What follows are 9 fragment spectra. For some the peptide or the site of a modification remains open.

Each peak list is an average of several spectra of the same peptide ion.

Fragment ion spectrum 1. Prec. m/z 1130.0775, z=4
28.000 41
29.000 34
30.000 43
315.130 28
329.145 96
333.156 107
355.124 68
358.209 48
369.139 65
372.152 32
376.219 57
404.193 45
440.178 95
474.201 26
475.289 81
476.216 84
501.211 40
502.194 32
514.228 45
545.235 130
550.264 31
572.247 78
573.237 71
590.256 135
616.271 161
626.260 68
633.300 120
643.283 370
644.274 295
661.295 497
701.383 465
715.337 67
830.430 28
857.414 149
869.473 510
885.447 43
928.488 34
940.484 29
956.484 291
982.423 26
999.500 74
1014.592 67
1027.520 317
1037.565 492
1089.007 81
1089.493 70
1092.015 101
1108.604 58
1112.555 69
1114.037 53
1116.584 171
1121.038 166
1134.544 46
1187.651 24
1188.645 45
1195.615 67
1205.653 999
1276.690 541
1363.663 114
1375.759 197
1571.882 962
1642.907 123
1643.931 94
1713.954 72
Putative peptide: DAHTIGTRPDNGM(ox)LSLGVSYRFGQGEVAPVVAPAPAPAPEVQTK (strong)
Molecular formula: C198H314N56O63S | Monoisotopic mass: 4516.2809 Da | Backbone bonds with an ion: 11 of 43
Labelled peaks:
- y3, 376.219
- y4, 475.289
- y6, 701.383
- y8, 869.473
- y10, 1037.565
- y11, 1108.604
- y12, 1205.653
- y13, 1276.690
- y14, 1375.759
- y16, 1571.882
- y17, 1642.907
- y3-H2O, 358.209
- y12-H2O, 1187.651
- b21-NH3++, 1121.038
- internal-QGE, 315.130
- internal-FGQ, 333.156
- internal-GQGE, 372.152
- internal-PDNGM(ox)L, 644.274
- y17 M+1, 1643.931

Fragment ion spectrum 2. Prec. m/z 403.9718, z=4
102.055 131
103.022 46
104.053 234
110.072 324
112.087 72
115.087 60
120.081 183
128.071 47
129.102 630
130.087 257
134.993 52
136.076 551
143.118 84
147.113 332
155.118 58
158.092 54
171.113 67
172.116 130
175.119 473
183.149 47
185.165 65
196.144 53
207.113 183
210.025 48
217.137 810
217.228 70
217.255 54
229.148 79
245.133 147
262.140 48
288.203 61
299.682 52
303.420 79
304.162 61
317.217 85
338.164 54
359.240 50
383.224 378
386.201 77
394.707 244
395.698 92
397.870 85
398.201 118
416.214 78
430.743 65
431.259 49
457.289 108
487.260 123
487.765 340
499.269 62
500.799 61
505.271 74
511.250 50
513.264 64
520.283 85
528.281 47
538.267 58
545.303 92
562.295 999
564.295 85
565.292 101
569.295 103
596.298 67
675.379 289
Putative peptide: ATKDPIKNEANNGLK (strong)
Molecular formula: C68H117N21O24 | Monoisotopic mass: 1611.8580 Da | Backbone bonds with an ion: 7 of 14
Labelled peaks:
- y1, 147.113
- y3, 317.217
- y4, 431.259
- y5, 545.303
- b4, 416.214
- b5, 513.264
- b9++, 499.269
- y1-H2O, 129.102
- y1-NH3, 130.087
- y5-NH3, 528.281
- b4-H2O, 398.201
- imm. E, 102.055

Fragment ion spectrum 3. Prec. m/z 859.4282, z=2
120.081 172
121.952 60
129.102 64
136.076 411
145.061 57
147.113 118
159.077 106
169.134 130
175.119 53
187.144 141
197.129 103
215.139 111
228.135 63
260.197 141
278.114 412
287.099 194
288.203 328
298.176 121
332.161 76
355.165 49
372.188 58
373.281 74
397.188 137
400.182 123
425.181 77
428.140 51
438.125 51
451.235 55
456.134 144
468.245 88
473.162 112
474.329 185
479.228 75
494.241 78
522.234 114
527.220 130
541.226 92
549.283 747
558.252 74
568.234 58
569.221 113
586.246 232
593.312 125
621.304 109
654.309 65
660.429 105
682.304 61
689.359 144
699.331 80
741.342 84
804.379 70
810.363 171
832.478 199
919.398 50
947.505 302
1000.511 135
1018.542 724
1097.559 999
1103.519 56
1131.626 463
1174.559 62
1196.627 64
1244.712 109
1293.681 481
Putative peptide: DAN(deam)GN(deam)LLADGDSVTIIK (very strong)
Molecular formula: C72H120N18O30 | Monoisotopic mass: 1716.8418 Da | Backbone bonds with an ion: 10 of 16 | Protein: Protein YjdM (yjdM, P0AFJ1)
Labelled peaks:
- y1, 147.113
- y2, 260.197
- y3, 373.281
- y4, 474.329
- y6, 660.429
- y8, 832.478
- y9, 947.505
- y10, 1018.542
- y11, 1131.626
- y12, 1244.712
- y1-H2O, 129.102
- b5-H2O, 456.134
- b6-H2O, 569.221
- b7-H2O, 682.304
- a2, 159.077
Likely co-fragmented peptide: GGYFPVPPVDSAQDIR/2 at m/z 859.43, with y1 175.119, b3 278.114, y2 288.203, b4 425.181, b5 522.234, b6 621.304, y6 689.359, y7 804.379, y9 1000.511, y10 1097.559, y11 1196.627, y12 1293.681

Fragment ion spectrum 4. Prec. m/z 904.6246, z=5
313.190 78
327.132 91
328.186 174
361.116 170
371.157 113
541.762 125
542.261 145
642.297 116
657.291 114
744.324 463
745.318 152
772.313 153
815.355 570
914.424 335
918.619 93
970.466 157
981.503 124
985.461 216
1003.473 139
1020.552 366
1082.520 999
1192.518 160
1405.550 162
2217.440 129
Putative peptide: DGQDC(cam)ERWNMLHPLETPRVPYIAQVMNDAPAVASTDYMK (weak)
Labelled peaks:
- y5, 657.291
- y6, 744.324
- y7, 815.355
- y8, 914.424
- y9, 985.461
- y10, 1082.520
- y10++, 541.762
- b11, 1405.550
- internal-IAQ, 313.190
- internal-MND, 361.116
- y10++ M+1, 542.261
- y6 M+1, 745.318

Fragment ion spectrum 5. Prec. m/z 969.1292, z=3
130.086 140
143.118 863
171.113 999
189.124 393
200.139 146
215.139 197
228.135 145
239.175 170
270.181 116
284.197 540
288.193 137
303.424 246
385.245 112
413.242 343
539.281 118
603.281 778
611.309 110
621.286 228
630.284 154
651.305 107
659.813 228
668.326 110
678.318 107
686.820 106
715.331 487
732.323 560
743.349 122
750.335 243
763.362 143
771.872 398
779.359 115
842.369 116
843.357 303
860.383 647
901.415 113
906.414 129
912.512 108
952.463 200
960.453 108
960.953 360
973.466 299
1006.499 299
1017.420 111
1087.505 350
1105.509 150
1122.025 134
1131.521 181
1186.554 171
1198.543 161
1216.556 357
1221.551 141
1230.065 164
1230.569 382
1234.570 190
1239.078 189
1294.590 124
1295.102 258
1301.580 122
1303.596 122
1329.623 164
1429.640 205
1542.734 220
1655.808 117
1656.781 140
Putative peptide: AVIESENSAERDQLLEN(deam)LQEGM(ox)EVKG (strong)
Molecular formula: C119H197N33O49S | Monoisotopic mass: 2904.3659 Da | Backbone bonds with an ion: 11 of 25 | Protein: Small ribosomal subunit protein bS1 (rpsA, P0AG67)
Labelled peaks:
- y9, 1006.499
- y15++, 860.383
- b2, 171.113
- b3, 284.197
- b4, 413.242
- b7, 743.349
- b9, 901.415
- b11, 1186.554
- b12, 1301.580
- b12++, 651.305
- b13, 1429.640
- b13++, 715.331
- b14, 1542.734
- b14++, 771.872
- b15, 1655.808
- b6-H2O, 611.309
- b14-NH3++, 763.362
- a2, 143.118
- a4, 385.245

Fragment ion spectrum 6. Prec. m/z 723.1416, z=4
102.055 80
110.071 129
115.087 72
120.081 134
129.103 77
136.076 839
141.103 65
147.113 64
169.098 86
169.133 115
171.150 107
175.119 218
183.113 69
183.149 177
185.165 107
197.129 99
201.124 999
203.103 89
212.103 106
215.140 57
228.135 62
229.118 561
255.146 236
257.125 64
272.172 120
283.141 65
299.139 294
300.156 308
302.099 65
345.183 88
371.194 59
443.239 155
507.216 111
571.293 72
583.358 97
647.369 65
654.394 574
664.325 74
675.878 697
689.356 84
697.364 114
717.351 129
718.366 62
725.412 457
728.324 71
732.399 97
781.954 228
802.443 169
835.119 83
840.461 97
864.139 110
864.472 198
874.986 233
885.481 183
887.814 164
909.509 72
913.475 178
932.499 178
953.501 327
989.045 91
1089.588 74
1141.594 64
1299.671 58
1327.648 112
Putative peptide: DLAANPIPVLDGELVGALRPSDAPLTPR plus a sodium ion in place of a proton (+21.982 Da), site not determined (very strong)
Protein: FMN-dependent NADH:quinone oxidoreductase (azoR, P41407)
Labelled peaks:
- y1, 175.119
- y2, 272.172
- y5, 583.358
- y6, 654.394
- y9, 953.501
- y12++, 647.369
- y13++, 675.878
- y14++, 725.412
- y15++, 781.954
- y17++, 874.986
- y18++, 932.499
- y19++, 989.045
- b5, 507.216
- b7, 717.351
- b9, 913.475
- b11, 1141.594
- b13, 1327.648
- y2-NH3, 255.146
- a7, 689.356
- a9, 885.481
- a13, 1299.671
- internal-VGA, 228.135
- internal-AAN, 257.125
- internal-ANP, 283.141
- internal-GEL, 300.156
- internal-DGE, 302.099
- imm. E, 102.055
- b7 M+1, 718.366

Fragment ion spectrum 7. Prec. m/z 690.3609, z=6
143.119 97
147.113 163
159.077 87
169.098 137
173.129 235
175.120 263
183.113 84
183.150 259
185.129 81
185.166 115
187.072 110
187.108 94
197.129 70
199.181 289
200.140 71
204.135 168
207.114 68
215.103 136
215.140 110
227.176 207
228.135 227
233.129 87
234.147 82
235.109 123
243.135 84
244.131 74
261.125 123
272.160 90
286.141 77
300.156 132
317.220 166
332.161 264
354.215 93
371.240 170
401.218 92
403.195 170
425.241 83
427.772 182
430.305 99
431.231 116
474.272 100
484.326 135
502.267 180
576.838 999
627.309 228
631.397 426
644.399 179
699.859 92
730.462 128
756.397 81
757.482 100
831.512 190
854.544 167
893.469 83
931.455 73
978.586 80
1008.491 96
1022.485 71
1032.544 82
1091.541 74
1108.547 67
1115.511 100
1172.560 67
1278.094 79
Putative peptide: APYAVIGEATEELHLSLHDRHFDN(deam)QPIDLPLDVLLGK (strong)
Molecular formula: C187H290N48O58 | Monoisotopic mass: 4136.1219 Da | Backbone bonds with an ion: 11 of 36 | Protein: Phosphoribosylformylglycinamidine synthase (purL, P15254)
Labelled peaks:
- y1, 147.113
- y2, 204.135
- y3, 317.220
- y4, 430.305
- y6, 644.399
- y7, 757.482
- y8, 854.544
- y8++, 427.772
- b2, 169.098
- b3, 332.161
- b4, 403.195
- b5, 502.267
- y2-NH3, 187.108
- a5, 474.272
- internal-IGE, 300.156
- internal-PLDV, 425.241
- internal-PYAV, 431.231

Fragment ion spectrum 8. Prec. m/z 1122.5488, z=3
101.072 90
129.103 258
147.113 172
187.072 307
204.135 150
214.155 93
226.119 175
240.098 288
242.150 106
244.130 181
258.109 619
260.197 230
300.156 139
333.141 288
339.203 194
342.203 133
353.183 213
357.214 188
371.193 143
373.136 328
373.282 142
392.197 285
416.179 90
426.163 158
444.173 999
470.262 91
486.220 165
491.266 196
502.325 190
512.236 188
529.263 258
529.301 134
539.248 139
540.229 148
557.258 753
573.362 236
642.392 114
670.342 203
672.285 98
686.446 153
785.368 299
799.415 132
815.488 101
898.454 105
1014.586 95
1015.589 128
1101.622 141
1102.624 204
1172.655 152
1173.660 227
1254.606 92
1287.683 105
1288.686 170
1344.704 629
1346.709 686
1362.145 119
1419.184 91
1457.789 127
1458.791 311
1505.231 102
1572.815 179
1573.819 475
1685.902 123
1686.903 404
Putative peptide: DKLTAITDWTAEN(deam)VHHAIQATADELEVGMGK (strong)
Molecular formula: C145H229N39O51S | Monoisotopic mass: 3364.6245 Da | Backbone bonds with an ion: 8 of 30
Labelled peaks:
- y1, 147.113
- y2, 204.135
- y4, 392.197
- y5, 491.266
- y23++, 1254.606
- y26++, 1419.184
- y28++, 1505.231
- b2, 244.130
- b3, 357.214
- b5, 529.301
- y1-H2O, 129.103
- b2-H2O, 226.119
- b3-H2O, 339.203
- imm. Q, 101.072

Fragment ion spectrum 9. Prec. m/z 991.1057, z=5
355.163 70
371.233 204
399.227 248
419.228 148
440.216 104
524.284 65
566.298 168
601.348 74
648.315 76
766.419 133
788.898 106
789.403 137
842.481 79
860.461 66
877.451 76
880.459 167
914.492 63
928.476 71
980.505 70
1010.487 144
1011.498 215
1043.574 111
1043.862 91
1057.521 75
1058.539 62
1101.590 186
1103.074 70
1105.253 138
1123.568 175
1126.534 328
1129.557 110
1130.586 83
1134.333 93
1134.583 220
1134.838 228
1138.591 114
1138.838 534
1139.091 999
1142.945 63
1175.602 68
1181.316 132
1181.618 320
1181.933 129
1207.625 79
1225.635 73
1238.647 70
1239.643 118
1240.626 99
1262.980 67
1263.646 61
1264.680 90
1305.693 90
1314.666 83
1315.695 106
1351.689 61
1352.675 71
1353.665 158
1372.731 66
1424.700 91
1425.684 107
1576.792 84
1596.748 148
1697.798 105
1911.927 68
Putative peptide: DIGLPGVADAHIVLTN(deam)LTSQIGREEPN(deam)KVTLTGDANLDMNSLFGSQK (strong)
Molecular formula: C213H348N58O75S | Monoisotopic mass: 4950.4921 Da | Backbone bonds with an ion: 13 of 46 | Protein: Uncharacterized lipoprotein YceB (yceB, P0AB26)
Labelled peaks:
- y4, 419.228
- y5, 566.298
- y7, 766.419
- y8, 880.459
- y9, 1011.498
- y10, 1126.534
- y12, 1353.665
- y13, 1424.700
- y15, 1596.748
- y16, 1697.798
- y18, 1911.927
- y23++, 1240.626
- b4, 399.227
- a4, 371.233
- parent++++, 1238.647
- internal-PGVAD, 440.216
- y13 M+1, 1425.684

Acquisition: In terms of species, the sample is from Escherichia coli. Dissociation method: HCD.